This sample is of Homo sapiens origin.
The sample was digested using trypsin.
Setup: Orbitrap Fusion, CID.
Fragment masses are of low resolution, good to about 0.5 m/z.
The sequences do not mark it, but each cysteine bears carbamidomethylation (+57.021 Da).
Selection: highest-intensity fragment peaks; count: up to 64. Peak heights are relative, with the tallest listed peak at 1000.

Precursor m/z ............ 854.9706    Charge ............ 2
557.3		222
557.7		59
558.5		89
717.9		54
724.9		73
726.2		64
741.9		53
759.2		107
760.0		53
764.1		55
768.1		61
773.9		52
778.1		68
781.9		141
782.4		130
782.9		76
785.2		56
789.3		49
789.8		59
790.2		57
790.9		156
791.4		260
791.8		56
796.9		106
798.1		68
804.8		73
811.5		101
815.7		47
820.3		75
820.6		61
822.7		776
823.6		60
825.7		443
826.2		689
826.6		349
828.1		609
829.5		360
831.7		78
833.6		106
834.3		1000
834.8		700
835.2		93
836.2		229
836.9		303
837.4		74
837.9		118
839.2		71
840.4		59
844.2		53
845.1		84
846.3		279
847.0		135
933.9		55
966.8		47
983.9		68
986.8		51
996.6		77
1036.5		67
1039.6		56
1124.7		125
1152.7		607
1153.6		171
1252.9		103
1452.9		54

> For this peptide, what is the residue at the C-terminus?
K = lysine.

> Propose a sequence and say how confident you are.
KQAESERPILPANQK (prob. 0.99)

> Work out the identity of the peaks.
ion	m/z
b10	1152.7
b7	829.5
parent-H2O(2+)	846.3
y14(2+)	791.4
y5	557.3
b10+i	1153.6
b14(2+) or y14-H2O(2+)	781.9
a10	1124.7
y11	1252.9
b7-H2O	811.5
b9	1039.6
y13	1452.9

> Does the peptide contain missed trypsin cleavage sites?
1 (after K1).

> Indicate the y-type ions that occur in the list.
y5, y11, y13 and y14.